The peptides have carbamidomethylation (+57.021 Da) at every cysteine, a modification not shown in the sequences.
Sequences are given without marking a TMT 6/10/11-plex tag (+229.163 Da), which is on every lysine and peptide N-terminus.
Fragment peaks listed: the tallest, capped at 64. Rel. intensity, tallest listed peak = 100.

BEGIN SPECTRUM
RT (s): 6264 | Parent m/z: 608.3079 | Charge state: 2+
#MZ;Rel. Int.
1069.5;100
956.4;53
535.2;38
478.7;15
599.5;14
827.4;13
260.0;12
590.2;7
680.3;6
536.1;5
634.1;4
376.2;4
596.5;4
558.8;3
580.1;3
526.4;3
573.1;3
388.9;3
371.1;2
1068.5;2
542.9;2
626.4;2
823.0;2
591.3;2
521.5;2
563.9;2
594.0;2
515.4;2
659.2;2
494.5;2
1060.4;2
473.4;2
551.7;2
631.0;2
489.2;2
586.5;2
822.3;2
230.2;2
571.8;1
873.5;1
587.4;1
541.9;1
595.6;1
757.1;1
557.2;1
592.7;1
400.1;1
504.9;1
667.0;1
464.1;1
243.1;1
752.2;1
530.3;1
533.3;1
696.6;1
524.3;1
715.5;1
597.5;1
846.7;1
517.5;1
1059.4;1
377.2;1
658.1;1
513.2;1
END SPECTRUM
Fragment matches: 260.0 y(2), 371.1 y(3)-H2O, 599.5 precursor-H2O++, 680.3 b(4), 827.4 b(5), 956.4 b(6), 1069.5 b(7)
Leading candidate: FSSEFELQ, probability 99%
Mods: only the fixed ones | Explained intensity: 56% | Cleavages seen: 4 of 7 | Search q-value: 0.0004 | Specificity: one end was not made by the enzyme

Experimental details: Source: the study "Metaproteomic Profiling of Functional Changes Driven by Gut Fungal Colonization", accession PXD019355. Source organism: Mus musculus. Recorded for this sample: material: jejunal tissue. Proteins were digested with trypsin. Fragmentation by CID; spectra measured on Orbitrap Fusion Lumos. Low-resolution MS/MS; allow 0.5 m/z on fragment masses.